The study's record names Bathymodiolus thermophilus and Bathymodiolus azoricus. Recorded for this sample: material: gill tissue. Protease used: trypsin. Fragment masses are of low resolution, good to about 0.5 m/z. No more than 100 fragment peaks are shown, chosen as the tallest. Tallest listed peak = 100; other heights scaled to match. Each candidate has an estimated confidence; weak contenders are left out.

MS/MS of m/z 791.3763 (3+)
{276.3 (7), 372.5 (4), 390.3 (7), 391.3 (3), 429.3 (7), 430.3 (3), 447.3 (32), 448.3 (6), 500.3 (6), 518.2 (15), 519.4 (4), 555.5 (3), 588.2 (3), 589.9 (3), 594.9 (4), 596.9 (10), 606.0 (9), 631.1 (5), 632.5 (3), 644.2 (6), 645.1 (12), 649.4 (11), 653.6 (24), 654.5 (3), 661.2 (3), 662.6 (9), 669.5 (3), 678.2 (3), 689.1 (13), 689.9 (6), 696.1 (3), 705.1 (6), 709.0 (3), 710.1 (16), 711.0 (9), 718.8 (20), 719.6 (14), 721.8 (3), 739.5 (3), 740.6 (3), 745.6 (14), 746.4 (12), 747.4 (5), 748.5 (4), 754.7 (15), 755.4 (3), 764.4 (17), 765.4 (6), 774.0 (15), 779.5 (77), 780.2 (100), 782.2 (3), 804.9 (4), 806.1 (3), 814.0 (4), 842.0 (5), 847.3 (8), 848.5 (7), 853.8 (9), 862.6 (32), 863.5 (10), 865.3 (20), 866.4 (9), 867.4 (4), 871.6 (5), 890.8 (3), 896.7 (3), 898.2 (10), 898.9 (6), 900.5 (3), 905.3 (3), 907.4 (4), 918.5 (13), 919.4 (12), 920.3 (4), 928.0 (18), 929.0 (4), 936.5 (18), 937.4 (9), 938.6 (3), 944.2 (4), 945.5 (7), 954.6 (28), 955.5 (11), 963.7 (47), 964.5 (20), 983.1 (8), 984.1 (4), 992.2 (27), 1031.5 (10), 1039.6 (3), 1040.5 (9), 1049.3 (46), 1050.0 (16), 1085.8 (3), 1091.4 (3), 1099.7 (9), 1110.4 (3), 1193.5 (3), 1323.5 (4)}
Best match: QDLAHNDDTVTIIATDMAGNTR
Confidence in the match: near certain, 99%
PTMs: none; Chemical formula: C96H158N30O38S; Theoretical neutral mass: 2371.1074 Da; Error: -0.1 ppm; Backbone bonds with an ion: 11 of 21; Order not fixed by the main ion series: Q1-T11
Labelled peaks: 276.3 -> y2; 390.3 -> y3; 447.3 -> y4; 448.3 -> y4 M+1; 500.3 -> y5-H2O; 518.2 -> y5; 596.9 -> b11-H2O 2+; 606.0 -> b11 2+; 649.4 -> y6; 653.6 -> b12-H2O 2+; 662.6 -> b12 2+; 718.8 -> b13 2+; 745.6 -> b14-H2O 2+; 754.7 -> b14 2+; 764.4 -> y7; 765.4 -> y7 M+1; 804.9 -> b15 2+; 847.3 -> y16 2+ or y8-H2O; 862.6 -> b16 2+; 865.3 -> y8; 866.4 -> y8 M+1; 928.0 -> b17 2+; 936.5 -> y9; 937.4 -> y9 M+1; 954.6 -> b18-H2O 2+; 963.7 -> b18 2+; 983.1 -> b19-H2O 2+; 992.2 -> b19 2+; 1031.5 -> y10-H2O; 1049.3 -> b20 2+ or y10; 1099.7 -> b21 2+; 1323.5 -> b12